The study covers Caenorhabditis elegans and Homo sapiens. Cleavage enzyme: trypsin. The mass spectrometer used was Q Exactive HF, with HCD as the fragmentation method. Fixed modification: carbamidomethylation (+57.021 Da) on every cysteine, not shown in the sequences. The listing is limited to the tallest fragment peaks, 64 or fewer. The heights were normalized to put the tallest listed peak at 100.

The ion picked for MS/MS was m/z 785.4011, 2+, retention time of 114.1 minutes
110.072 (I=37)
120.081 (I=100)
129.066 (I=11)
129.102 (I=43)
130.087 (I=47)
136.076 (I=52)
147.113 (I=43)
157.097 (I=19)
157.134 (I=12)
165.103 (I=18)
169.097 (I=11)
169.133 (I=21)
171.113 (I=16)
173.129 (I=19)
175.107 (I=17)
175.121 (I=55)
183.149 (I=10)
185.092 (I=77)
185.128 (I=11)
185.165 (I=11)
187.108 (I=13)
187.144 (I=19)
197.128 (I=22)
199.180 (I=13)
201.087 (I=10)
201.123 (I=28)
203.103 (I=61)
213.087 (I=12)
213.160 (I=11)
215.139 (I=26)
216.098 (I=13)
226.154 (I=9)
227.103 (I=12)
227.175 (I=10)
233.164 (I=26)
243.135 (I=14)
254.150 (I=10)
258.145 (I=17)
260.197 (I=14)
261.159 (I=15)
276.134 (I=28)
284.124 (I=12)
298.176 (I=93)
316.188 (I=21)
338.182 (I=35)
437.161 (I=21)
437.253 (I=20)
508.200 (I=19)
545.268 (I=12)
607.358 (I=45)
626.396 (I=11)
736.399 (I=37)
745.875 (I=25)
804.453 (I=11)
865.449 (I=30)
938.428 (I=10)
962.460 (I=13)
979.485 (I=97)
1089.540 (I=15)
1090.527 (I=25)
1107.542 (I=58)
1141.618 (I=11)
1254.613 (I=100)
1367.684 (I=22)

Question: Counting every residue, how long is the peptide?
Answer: 13 residues.

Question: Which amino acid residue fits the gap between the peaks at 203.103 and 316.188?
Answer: Gap: 113.085 | Match: leucine or isoleucine (L/I) | Residue mass: 113.084

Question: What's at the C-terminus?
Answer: Arginine (R).

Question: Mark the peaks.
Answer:
ion	m/z
immonium F	120.08
immonium Y	136.08
int GL	171.11
a2	175.11
y1	175.12
b2-18	185.09
int LV-28	185.17
int TI-28	187.14
int TI-18	197.13
b2	203.10
int LV	213.16
int TI	215.14
int IF-28	233.16
int IF	261.16
int FQ	276.13
b3-18	298.18
b3	316.19
y2	338.18
y3	437.25
y9-18^2+	545.27
y5	607.36
y6	736.40
y7	865.45
y8-17	962.46
y8	979.49
y9-18	1089.54
y9-17	1090.53
y9	1107.54
y10	1254.61
y11	1367.68

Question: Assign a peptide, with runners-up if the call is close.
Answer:
  TTIFQNEEGLVYR, confident, 99%

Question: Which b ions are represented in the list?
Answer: b2 and b3.

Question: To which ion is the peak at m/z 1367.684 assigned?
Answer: The peak at m/z 1367.684 belongs to y11, i.e. the last 11 residues (IFQNEEGLVYR), charge 1+.